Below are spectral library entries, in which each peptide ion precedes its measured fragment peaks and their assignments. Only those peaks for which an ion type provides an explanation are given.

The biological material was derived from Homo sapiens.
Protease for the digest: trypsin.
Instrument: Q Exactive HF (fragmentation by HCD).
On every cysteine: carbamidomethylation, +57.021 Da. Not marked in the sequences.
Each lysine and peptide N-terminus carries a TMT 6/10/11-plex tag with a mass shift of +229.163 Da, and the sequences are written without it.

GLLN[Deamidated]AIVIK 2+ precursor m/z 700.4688
230.1703 100 cleaved tag
259.1968 6 a1
284.1969 4 internal AIV
287.1917 27 b1
300.1555 7 internal LN[Deamidated]A
372.2810 27 a2
376.2757 67 y1
399.2241 4 internal N[Deamidated]AIV
400.2759 43 b2
485.3654 8 a3
489.3601 29 y2
513.3599 25 b3
588.4285 23 y3
628.3870 86 b4
772.5493 37 y5
784.5116 5 a6
812.5087 14 b6
883.5840 3 a7
887.5771 14 y6
911.5768 9 b7
1000.6628 4 y7
1024.6613 3 b8
P(correct): 0.99

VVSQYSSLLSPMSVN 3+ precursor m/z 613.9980
116.0345 4 y1-NH3
133.0609 74 y1
136.0758 100 immonium Y
215.1028 6 y2-NH3
230.1703 54 cleaved tag
232.1292 6 y2
298.1221 41 internal SPM-H2O
301.2419 6 a1
316.1327 19 internal SPM
329.2380 11 b1
403.1636 4 internal SPMS
428.3105 22 b2
497.3311 13 b3-H2O
515.3416 21 b3
547.2546 5 y5
625.3901 17 b4-H2O
643.4009 80 b4
778.4688 7 a5
806.4639 21 b5
875.4855 8 b6-H2O
893.4954 11 b6
952.5314 4 a7
962.5179 32 b7-H2O
980.5294 18 b7
1065.6169 4 a8
1075.6034 5 b8-H2O
1093.6121 8 b8
P(correct): 0.99

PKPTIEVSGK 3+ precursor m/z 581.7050
230.1702 100 cleaved tag
342.7442 8 b2(2+)
376.2758 28 y1
433.2975 9 y2
441.7941 9 b4(2+)
498.3366 7 b5(2+)
520.3295 21 y3
562.8582 15 b6(2+)
619.3978 11 y4
684.4812 4 b2
748.4406 9 y5
861.5251 3 y6
1059.6249 13 y8
1124.7089 4 b6
P(correct): 0.99

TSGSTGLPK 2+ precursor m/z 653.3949
230.1705 100 cleaved tag
303.2230 5 a1
331.2173 9 b1
376.2757 13 y1
418.2500 4 b2
473.3286 56 y2
475.2714 4 b3
534.3086 4 a4
562.3045 5 b4
635.3559 4 a5
643.4343 5 y4
644.3862 2 parent-H2O(2+)
645.3400 2 b5-H2O
663.3492 6 b5
692.3766 2 a6
702.3630 3 b6-H2O
720.3730 30 b6
744.4823 3 y5
805.4623 15 a7
815.4463 3 b7-H2O
831.5135 2 y6
833.4570 19 b7
888.5369 2 y7
975.5694 3 y8
P(correct): 0.99